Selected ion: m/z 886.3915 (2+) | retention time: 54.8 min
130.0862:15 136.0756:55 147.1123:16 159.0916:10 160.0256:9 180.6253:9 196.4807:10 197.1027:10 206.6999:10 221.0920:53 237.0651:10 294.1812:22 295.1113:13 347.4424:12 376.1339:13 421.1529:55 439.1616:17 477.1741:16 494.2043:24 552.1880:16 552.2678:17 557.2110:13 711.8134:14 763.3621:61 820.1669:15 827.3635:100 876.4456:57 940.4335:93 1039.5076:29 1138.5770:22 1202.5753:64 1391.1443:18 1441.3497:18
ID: YGMSMYVLGM[+15.9949]AEEFK
Confidence in the match: 0.99
Mods: oxidation on M10; Chemical formula: C79H118N16O24S3; Theoretical neutral mass: 1770.7667 Da; Error: +1.0 ppm; Matched intensity: 77%; Backbone bonds with an ion: 9 of 14; Protein: Hydroxysteroid dehydrogenase-like protein 2 (HSDL2, Q6YN16); Taxon: Homo sapiens; Stretches of unproven order: Y1-G2, M3-S4, G9-A11
Peaks accounted for:
* 827.3635 = y7
* 940.4335 = y8
* 1202.5753 = y10
* 763.3621 = y7-CH4SO
* 876.4456 = y8-CH4SO
* 136.0756 = imm. Y
* 421.1529 = b4-H2O
* 221.0920 = b2
* 1039.5076 = y9
* 294.1812 = y2
* 1138.5770 = y10-CH4SO
* 439.1616 = b4
* 552.2678 = y4
* 147.1123 = y1
* 552.1880 = b5-H2O
* 130.0862 = y1-NH3
* 295.1113 = int. MY

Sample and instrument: Origin (species): Homo sapiens. Digestion: trypsin. Tandem mass spectra were obtained by HCD.